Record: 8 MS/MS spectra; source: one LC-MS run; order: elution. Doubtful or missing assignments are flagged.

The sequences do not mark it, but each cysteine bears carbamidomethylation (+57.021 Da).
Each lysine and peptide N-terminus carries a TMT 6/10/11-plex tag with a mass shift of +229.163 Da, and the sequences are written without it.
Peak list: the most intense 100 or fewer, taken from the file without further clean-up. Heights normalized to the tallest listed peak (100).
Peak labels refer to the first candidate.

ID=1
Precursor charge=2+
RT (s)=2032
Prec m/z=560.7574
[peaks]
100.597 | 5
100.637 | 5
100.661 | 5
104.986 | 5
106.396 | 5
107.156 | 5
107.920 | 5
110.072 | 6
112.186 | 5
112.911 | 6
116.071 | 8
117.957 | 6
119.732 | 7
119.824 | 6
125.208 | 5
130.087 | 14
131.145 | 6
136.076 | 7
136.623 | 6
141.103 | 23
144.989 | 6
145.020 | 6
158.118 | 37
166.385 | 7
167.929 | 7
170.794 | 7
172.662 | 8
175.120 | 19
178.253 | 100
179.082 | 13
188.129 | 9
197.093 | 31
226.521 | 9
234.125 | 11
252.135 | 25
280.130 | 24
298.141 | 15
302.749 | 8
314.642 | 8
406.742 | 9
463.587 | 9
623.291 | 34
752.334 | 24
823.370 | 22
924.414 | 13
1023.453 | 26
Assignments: none
Interpretation: not identified
Observed mass: 1119.500 Da

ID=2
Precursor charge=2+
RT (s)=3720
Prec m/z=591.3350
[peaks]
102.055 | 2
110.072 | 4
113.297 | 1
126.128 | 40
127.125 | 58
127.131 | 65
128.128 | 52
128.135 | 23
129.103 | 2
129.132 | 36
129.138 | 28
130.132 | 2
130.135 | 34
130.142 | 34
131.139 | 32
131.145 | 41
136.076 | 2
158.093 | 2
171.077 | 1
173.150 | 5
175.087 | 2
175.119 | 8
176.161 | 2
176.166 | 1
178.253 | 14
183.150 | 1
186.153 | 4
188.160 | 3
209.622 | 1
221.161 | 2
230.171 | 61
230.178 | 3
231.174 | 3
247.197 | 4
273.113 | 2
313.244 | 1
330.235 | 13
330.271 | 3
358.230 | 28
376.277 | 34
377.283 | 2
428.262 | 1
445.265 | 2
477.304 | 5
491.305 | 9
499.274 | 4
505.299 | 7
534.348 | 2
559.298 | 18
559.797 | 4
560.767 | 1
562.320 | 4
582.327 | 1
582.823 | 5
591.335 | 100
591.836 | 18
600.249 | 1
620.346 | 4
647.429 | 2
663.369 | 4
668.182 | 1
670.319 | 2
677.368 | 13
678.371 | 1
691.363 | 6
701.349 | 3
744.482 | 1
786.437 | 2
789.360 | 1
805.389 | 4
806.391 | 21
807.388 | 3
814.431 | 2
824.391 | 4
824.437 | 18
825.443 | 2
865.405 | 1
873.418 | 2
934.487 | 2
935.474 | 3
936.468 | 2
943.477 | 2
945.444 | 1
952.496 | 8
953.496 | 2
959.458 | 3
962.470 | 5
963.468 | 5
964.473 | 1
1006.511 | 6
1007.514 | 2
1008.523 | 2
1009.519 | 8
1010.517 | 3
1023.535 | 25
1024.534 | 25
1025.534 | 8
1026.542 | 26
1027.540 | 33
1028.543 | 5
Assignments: none
Interpretation: no confident match
Observed mass: 1180.655 Da

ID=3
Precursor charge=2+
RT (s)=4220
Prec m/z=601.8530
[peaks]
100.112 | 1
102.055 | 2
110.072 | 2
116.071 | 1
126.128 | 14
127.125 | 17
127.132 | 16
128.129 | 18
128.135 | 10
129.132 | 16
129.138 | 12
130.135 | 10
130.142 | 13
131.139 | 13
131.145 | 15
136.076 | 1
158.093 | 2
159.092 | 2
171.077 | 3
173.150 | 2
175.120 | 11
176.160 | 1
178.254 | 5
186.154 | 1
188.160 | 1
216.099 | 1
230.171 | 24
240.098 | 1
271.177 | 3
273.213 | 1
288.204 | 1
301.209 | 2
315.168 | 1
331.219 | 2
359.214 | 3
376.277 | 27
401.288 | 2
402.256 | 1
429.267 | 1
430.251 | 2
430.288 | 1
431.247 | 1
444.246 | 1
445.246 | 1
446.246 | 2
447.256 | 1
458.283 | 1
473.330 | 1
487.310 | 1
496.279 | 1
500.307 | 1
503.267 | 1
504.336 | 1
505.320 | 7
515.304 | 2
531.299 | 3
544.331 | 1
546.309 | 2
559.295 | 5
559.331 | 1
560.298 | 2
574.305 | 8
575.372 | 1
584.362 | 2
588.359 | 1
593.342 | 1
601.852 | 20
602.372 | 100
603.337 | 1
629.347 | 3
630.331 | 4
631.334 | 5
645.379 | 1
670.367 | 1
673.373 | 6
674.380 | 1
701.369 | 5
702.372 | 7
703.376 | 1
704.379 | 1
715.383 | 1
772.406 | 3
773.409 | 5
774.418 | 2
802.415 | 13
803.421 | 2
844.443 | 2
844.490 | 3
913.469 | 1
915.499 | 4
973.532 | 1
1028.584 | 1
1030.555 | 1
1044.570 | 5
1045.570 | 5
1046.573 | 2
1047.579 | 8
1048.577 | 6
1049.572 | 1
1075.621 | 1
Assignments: 175.12 y1, 288.20 y2, 401.29 y3, 844.49 y7, 359.21 b1, 446.25 b2, 574.31 b3, 673.37 b4, 802.42 b5, 915.50 b6, 1028.58 b7, 158.09 y1-17, 271.18 y2-17, 331.22 a1, 546.31 a3, 645.38 a4, 774.42 a5, 593.34 p-17^2, 601.85 p^2, 315.17 int. SQV, 102.06 immonium E, 230.17 tag ion, 126.13 reporter ion, 127.13 reporter ion, 127.13 reporter ion, 128.13 reporter ion, 128.14 reporter ion, 129.13 reporter ion, 129.14 reporter ion, 130.14 reporter ion, 130.14 reporter ion, 131.14 reporter ion, 131.15 reporter ion, 674.38 b4 isotope, 803.42 b5 isotope
Interpretation: ESQVEILR
Probability correct: 90%
Mods: only the fixed ones
Intensity explained: 51%
Protein match: Phosphate propanoyltransferase (Dhaf_4891, B8G0E9)
Protein's organism: Desulfitobacterium hafniense
Observed mass: 1201.691 Da

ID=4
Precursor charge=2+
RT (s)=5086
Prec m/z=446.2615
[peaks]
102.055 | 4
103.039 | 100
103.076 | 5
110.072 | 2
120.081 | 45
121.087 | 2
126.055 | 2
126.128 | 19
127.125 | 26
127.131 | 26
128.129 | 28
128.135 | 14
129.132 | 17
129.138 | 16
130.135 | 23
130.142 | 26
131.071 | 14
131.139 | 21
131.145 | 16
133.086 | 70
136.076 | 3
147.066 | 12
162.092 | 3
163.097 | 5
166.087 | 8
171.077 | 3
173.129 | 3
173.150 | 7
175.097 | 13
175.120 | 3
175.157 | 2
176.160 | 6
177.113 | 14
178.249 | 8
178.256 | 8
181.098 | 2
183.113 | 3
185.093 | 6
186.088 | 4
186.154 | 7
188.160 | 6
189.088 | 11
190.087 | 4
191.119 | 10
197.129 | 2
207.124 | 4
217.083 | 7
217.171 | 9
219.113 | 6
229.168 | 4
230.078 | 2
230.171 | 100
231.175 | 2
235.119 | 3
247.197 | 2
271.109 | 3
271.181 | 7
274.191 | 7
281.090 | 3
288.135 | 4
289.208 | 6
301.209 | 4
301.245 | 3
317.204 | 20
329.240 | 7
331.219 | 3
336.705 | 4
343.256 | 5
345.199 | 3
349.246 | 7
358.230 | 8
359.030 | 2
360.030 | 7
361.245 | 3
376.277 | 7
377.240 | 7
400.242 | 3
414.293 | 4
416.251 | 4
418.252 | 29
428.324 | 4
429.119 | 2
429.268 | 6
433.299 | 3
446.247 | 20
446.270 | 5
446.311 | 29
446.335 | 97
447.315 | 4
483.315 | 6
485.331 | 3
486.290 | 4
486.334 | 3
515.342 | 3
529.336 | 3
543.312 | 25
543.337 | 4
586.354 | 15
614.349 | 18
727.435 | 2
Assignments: none
Interpretation: not identified
Observed mass: 890.508 Da

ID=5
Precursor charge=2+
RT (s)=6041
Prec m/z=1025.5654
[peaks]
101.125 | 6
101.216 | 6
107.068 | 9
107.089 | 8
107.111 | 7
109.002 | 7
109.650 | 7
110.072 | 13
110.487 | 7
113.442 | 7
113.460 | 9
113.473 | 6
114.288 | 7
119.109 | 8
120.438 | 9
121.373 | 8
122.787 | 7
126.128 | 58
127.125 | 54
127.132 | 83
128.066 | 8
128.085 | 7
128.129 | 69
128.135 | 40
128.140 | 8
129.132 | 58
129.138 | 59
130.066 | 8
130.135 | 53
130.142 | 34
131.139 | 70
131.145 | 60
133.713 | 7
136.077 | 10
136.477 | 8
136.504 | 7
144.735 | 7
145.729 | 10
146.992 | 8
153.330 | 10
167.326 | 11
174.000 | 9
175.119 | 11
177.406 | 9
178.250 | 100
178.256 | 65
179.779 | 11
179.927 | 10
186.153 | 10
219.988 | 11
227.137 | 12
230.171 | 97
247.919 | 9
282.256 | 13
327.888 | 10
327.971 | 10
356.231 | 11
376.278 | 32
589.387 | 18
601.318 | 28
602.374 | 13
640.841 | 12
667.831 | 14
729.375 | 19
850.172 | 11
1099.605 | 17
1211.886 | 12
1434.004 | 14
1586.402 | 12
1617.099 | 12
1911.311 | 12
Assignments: none
Interpretation: unidentified
Observed mass: 2049.116 Da

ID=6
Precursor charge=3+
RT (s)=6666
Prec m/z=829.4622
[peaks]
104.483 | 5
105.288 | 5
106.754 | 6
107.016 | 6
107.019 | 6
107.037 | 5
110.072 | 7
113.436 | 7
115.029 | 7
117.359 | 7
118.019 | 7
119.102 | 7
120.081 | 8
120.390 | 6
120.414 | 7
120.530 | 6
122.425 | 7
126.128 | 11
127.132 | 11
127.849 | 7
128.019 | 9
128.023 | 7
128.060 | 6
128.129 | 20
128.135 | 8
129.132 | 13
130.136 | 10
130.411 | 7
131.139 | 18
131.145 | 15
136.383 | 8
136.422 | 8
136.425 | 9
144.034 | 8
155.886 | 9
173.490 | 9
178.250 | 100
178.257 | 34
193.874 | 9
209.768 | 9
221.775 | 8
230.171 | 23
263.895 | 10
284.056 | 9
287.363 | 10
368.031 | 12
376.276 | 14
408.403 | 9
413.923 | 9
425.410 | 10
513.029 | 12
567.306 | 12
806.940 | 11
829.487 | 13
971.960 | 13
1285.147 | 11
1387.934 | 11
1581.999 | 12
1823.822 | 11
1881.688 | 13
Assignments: none
Interpretation: no peptide assigned
Observed mass: 2485.365 Da

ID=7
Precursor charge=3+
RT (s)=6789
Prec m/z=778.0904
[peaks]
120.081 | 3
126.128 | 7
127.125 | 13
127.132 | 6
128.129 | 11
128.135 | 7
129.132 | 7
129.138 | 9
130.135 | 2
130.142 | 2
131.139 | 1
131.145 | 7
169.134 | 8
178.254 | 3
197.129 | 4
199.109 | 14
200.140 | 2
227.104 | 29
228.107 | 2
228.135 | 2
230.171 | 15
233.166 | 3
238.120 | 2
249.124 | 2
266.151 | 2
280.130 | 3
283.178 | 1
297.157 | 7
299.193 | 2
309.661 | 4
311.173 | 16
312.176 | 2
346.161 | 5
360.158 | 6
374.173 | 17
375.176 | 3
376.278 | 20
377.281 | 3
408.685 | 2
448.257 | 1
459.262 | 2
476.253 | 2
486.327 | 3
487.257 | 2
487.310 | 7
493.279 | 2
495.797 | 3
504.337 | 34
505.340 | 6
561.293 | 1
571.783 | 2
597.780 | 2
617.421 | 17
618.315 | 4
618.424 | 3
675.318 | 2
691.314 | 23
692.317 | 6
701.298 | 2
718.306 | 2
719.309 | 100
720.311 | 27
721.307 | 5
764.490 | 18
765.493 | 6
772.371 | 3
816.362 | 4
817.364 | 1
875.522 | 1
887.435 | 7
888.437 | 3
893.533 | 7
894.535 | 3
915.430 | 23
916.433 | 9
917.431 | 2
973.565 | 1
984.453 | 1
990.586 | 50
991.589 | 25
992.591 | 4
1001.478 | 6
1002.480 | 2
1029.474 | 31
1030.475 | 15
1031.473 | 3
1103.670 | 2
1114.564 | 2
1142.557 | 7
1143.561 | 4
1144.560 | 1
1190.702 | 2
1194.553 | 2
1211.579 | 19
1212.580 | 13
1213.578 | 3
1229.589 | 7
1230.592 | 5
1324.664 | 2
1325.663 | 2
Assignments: none
Interpretation: not identified
Observed mass: 2331.249 Da

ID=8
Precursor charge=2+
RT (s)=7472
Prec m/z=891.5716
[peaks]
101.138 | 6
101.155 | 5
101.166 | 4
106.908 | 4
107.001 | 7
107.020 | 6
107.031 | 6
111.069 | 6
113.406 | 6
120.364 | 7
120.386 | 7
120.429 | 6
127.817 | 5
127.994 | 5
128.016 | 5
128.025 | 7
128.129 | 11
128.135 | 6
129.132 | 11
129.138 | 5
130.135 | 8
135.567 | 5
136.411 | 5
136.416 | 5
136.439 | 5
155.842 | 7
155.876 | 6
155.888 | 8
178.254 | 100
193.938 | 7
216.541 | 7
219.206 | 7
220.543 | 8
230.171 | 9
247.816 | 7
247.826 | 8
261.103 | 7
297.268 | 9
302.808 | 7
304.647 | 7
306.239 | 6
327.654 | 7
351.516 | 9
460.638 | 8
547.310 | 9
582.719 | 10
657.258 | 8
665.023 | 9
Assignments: none
Interpretation: none found
Observed mass: 1781.129 Da

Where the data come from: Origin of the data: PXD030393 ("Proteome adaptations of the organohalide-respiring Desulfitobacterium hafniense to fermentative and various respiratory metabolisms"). Sample organism: Desulfitobacterium hafniense DCB-2. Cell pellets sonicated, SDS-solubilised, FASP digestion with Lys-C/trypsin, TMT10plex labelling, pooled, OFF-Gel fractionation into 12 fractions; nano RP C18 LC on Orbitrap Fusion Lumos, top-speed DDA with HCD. The sample: strain: DCB-2; material: cells; extract: OFF-Gel peptide fraction; fraction: 02. Cleavage enzyme: trypsin. MS2 spectra: HCD, acquired on Orbitrap Fusion Lumos.